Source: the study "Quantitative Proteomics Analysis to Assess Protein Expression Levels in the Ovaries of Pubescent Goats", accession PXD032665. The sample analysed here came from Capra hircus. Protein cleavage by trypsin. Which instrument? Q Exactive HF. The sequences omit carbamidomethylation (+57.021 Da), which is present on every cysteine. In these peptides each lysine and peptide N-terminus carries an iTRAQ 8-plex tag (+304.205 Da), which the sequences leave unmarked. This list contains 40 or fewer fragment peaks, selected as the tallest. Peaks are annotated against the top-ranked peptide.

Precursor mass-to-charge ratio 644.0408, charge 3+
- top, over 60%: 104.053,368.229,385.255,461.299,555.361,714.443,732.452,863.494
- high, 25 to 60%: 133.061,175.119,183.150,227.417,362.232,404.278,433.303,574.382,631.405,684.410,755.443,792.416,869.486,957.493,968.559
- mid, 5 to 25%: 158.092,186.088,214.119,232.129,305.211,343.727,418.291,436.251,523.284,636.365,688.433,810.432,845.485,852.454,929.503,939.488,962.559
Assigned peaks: imm M (104.053); y1-NH3+ (158.092); y1+ (175.119); int. NA (186.088); int. VN (214.119); tag ion (305.211); b1+ (362.232); y3-NH3+ (368.229); y3+ (385.255); a2+ (433.303); b2+ (461.299); y5+ (555.361); b3+ (574.382); b4+ (631.405); y6+ (684.410); b5-H2O+ (714.443); b5+ (732.452); y7+ (755.443); b6-H2O+ (845.485); y8-NH3+ (852.454); b6+ (863.494); y8+ (869.486); b7+ (962.559); y9+ (968.559)
Candidate: GVIGTMVVNAEGIPIR (0.99)
Molecular formula: C78[13C]7H148N23[15N]O24S
Calculated monoisotopic mass: 1929.1024 Da
Share of listed intensity explained: 74%
Backbone bonds with an ion: 13 of 15
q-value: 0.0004
Protein: Dynein light chain roadblock (DYNLRB2, A0A452EA31)
Organism: Capra hircus
Precursor neutral mass: 1929.101 Da
Stretches of unproven order: G12-I13, P14-I15